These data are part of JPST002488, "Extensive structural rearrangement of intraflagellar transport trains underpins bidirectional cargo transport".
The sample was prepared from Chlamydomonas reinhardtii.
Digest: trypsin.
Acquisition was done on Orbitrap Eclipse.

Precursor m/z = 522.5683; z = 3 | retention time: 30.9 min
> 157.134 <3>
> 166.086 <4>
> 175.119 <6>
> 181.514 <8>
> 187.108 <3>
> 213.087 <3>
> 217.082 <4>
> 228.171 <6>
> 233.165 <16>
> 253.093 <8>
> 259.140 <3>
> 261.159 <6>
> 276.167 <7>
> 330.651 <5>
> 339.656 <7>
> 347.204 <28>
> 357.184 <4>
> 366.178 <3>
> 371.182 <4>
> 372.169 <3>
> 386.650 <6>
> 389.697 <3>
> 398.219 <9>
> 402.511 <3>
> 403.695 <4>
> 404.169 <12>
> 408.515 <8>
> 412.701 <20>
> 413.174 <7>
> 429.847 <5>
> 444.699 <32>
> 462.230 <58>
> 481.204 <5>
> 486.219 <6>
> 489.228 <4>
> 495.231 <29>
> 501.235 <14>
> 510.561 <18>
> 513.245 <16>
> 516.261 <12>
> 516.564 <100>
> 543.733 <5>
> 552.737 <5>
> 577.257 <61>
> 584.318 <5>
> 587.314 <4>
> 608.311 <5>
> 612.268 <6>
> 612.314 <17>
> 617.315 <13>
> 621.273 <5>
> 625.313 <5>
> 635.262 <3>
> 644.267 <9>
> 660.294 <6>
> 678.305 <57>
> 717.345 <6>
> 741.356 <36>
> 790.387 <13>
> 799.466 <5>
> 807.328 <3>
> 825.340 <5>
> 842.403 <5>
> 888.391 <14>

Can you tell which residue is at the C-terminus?
R, that is, arginine.

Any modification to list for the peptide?
Reportable modification: yes; oxidation on M7.

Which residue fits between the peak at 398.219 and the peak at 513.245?
The spacing of 115.026 matches aspartate (D), whose residue mass is 115.027.

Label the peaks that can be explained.
- 175.119: y1
- 217.082: int(TD)
- 233.165: a2
- 253.093: int(HD)
- 259.140: y2-NH3
- 261.159: b2
- 276.167: y2
- 330.651: y6-H2O++
- 339.656: y6++
- 347.204: y3
- 366.178: int(LHD)
- 371.182: b6++
- 398.219: b3
- 404.169: y7-H2O++
- 413.174: y7++
- 444.699: b7++
- 462.230: y4
- 481.204: int(HDVE)
- 486.219: b8-H2O++
- 501.235: precursor-CH4SO+++
- 513.245: b4
- 516.564: precursor-H2O+++
- 543.733: b9-H2O++
- 552.737: b9++
- 577.257: y5
- 584.318: a5
- 612.314: b5
- 644.267: y11-H2O++
- 660.294: y6-H2O
- 678.305: y6
- 741.356: b6
- 807.328: y7-H2O
- 825.340: y7
- 888.391: b7

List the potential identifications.
  FLHDVEM[+15.9949]TDDATR | 0.99

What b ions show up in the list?
b2, b3, b4, b5, b6, b7 and b9.